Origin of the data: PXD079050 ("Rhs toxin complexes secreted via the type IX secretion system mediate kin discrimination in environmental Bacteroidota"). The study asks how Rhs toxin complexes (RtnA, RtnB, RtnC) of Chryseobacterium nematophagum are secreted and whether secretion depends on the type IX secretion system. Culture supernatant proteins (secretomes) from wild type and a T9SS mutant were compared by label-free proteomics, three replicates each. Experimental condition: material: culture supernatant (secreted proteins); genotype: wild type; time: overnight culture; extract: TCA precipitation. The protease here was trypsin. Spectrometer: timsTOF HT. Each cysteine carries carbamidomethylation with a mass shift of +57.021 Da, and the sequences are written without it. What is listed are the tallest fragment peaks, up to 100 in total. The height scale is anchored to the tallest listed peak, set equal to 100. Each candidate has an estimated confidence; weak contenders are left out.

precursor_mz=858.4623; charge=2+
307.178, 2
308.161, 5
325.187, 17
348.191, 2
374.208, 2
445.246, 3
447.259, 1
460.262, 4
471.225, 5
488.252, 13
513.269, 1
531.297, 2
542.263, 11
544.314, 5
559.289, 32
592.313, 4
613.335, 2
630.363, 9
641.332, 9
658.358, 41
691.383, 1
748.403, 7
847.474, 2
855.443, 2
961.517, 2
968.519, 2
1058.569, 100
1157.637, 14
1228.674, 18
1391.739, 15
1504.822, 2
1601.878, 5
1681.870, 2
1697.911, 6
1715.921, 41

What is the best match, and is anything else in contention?
1. NPIYAVPNVGVMSGIGK, probability 99%

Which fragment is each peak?
307.178 is b3-H2O, 308.161 is b3-NH3, 325.187 is b3, 348.191 is internal IYA, 374.208 is internal PIY, 445.246 is internal PIYA, 447.259 is internal IYAV, 471.225 is b4-NH3, 488.252 is b4, 531.297 is a5, 542.263 is b5-NH3, 544.314 is internal PIYAV, 559.289 is b5, 592.313 is y6, 630.363 is a6, 641.332 is b6-NH3, 658.358 is b6, 691.383 is y7, 748.403 is y8, 847.474 is y9, 961.517 is y10, 968.519 is b9, 1058.569 is y11, 1157.637 is y12, 1228.674 is y13, 1391.739 is y14, 1504.822 is y15, 1601.878 is y16, 1715.921 is p

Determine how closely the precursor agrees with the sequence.
The mass error is +1.4 ppm, as the calculated m/z is 858.4611.

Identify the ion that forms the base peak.
Ion y11 is the peak at m/z 1058.569: the last 11 residues (PNVGVMSGIGK), charge 1+.